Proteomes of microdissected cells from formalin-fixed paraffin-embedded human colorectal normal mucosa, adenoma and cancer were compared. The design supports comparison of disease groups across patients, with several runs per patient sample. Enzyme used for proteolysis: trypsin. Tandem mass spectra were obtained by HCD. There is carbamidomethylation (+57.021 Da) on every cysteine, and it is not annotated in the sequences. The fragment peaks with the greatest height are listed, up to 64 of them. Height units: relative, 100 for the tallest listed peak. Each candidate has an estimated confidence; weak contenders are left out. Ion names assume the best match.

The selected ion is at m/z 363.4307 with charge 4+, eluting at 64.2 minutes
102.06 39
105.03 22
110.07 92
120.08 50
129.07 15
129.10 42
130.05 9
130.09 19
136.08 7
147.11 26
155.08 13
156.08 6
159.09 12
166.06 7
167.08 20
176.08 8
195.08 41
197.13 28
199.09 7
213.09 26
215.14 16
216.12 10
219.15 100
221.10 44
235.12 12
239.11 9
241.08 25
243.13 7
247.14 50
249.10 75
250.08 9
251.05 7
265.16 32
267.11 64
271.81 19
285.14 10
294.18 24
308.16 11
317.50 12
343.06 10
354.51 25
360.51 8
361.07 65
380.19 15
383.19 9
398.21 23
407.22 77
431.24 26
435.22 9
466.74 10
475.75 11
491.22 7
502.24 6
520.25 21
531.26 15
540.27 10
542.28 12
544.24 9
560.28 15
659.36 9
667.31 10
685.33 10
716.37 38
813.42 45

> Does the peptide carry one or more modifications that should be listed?
Negative.

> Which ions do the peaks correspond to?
{"y1": 147.11, "y2": 294.18, "y3": 431.24, "y3++": 216.12, "y4": 560.28, "y5": 659.36, "y6": 716.37, "y7": 813.42, "y7++": 407.22, "y7+++": 271.81, "y8++": 475.75, "y8+++": 317.50, "y9++": 540.27, "y9+++": 360.51, "y10+++": 398.21, "y1-H2O": 129.10, "y1-NH3": 130.09, "y4-H2O": 542.28, "y8-H2O++": 466.74, "y9-H2O++": 531.26, "b2-H2O": 241.08, "a1": 102.06, "int PG": 155.08, "int EL-CO": 215.14, "int HP": 235.12, "int EH-CO": 239.11, "int EL": 243.13, "int EH-H2O": 249.10, "int EH": 267.11, "int HF": 285.14, "int LEH": 380.19, "int PGVE": 383.19, "int PGVEH": 520.25, "immonium H": 110.07, "immonium F": 120.08}

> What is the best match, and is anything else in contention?
#1 EELEHPGVEHFK 99%

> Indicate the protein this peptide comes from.
PHD finger protein 3 (PHF3, Q92576), residues 645 to 656.

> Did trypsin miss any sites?
There are none.

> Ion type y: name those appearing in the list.
y1, y2, y3, y4, y5, y6, y7, y8, y9 and y10.